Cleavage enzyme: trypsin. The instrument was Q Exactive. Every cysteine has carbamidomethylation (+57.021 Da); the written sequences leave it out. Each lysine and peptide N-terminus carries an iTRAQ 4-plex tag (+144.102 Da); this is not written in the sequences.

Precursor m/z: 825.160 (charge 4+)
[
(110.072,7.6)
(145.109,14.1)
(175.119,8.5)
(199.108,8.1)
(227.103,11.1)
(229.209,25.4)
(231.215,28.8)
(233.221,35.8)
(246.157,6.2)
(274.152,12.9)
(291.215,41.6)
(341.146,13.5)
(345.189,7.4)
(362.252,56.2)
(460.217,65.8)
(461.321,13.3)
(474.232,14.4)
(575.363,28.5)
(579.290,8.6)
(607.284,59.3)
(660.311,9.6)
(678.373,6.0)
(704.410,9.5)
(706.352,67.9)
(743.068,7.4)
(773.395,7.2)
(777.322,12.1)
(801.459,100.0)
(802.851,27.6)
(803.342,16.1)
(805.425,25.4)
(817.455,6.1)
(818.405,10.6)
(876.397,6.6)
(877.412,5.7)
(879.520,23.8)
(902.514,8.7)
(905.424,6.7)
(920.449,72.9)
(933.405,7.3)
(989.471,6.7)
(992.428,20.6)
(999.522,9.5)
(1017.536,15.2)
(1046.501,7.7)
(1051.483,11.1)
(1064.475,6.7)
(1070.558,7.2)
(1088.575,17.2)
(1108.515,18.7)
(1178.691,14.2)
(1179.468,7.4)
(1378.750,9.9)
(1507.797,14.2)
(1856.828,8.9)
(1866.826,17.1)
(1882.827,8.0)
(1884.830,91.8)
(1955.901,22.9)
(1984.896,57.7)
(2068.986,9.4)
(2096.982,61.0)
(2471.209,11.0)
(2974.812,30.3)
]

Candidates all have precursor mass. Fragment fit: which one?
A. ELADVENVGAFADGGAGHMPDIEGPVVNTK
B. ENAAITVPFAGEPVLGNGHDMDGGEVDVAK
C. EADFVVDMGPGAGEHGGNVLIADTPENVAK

EADFVVDMGPGAGEHGGNVLIADTPENVAK (C). Count the b and y ions that match: 2 for A, 4 for B and 20 for C.

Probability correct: 99%
Annotated peaks:
y1	291.215
y2	362.252
y3	461.321
y4	575.363
y5	704.410
y6	801.459
y7	902.514
y8	1017.536
y9	1088.575
b1	274.152
b2	345.189
b3	460.217
b4	607.284
b5	706.352
b6	805.425
b7	920.449
b8	1051.483
b9	1108.515
b18	1884.830
b20	2096.982
y8-H2O	999.522
y9-H2O	1070.558
b18-H2O	1866.826
a1	246.157
a4	579.290
a18	1856.828
a20	2068.986
internal TP	199.108
internal PE	227.103
internal PEN	341.146
Imm-H	110.072
intact tag	145.109